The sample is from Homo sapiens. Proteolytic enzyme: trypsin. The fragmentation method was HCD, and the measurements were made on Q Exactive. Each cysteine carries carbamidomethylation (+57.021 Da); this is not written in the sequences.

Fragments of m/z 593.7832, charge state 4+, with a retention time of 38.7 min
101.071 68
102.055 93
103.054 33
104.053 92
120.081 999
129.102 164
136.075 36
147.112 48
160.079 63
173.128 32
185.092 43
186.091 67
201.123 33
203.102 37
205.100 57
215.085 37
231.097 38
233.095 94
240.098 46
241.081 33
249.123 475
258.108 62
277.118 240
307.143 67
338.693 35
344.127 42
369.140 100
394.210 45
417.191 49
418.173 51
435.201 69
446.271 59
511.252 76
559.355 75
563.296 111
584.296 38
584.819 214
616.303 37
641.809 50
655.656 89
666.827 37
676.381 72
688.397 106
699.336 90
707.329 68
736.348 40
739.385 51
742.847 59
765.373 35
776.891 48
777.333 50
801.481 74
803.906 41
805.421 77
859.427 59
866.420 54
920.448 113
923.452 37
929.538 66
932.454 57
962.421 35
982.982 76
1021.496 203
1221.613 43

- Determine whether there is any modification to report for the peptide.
  Negative.

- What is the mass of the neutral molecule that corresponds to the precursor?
  A neutral mass of 2371.104 Da follows from (m/z − 1.00728) × 4.

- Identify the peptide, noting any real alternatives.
  FEMTEQEKQSITDELKQCK
Conf.: confident, 99%

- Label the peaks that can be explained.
  immonium F 120.081, a2+ 249.123, b2+ 277.118, y8+ 1021.496, y1-H2O+ 129.102, y7+ 920.448, y4+ 563.296, MT internal 233.095, immonium E 102.055, immonium M 104.053, y17+++ 699.336, y16+++ 655.656, y6+ 805.421, y16++ 982.982, y8++ 511.252, y5+ 676.381, y3+ 435.201, immonium Q 101.071, y2+ 307.143, EQ internal 258.108, y14-NH3++ 859.427, MT-CO internal 205.100, y15++ 932.454, y12++ 739.385, y3-NH3+ 418.173, y3-H2O+ 417.191, y1+ 147.112, EQ-H2O internal 240.098, y6-H2O++ 394.210, y10+ 1221.613, y13++ 803.906, TE internal 231.097, TE-CO internal 203.102, y11-NH3++ 666.827, y15-H2O++ 923.452, MT-H2O internal 215.085, y5++ 338.693, SI internal 201.123, SI-CO internal 173.128